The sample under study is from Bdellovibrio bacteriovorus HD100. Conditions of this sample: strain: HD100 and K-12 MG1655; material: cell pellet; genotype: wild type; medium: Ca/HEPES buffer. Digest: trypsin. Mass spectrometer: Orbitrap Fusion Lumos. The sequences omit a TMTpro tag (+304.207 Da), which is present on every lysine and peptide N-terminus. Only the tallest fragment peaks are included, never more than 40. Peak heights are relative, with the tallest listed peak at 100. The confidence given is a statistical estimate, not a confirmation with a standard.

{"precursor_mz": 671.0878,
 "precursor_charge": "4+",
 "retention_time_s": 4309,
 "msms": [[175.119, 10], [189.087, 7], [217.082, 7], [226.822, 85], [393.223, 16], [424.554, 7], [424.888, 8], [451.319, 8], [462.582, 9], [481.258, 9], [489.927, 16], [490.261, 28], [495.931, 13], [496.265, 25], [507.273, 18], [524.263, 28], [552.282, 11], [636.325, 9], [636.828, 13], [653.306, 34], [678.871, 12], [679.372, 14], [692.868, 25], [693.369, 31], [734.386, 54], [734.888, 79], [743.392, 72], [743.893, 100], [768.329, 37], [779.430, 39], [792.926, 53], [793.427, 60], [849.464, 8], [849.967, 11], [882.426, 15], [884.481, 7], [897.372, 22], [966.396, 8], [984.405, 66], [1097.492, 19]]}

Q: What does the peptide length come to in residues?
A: Peptide length = 21 residues.

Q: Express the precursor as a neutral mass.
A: Computed: 2680.322 Da. Method: (m/z − 1.00728) × 4.

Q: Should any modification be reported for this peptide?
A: Nope.

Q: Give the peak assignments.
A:
175.119 y1 +R
393.223 y3 +AF
524.263 y4 +M
653.306 y5 +E
768.329 y6 +D
897.372 y7 +E
984.405 y8 +S
1097.492 y9 +L
507.273 b2 +SD
552.282 b7 2+
636.325 b9 2+ +PA
424.554 b9 3+
692.868 b10 2+ +L
743.392 b11 2+ +T
495.931 b11 3+
792.926 b12 2+ +V
849.464 b13 2+ +L
966.396 y8-H2O
734.386 b11-H2O 2+
189.087 int(SE-CO)
217.082 int(SE)
424.888 b9 3+ iso1
636.828 b9 2+ iso1
693.369 b10 2+ iso1
734.888 b11-H2O 2+ iso1
743.893 b11 2+ iso1
793.427 b12 2+ iso1
849.967 b13 2+ iso1

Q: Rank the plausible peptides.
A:
1. SDMTHARPALTVLSEDEMAFR | 99%

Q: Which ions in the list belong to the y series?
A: y1, y3, y4, y5, y6, y7, y8 and y9.

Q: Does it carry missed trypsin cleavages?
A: Zero.

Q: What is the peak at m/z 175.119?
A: m/z 175.119: y1, the last residue (R), charge 1+.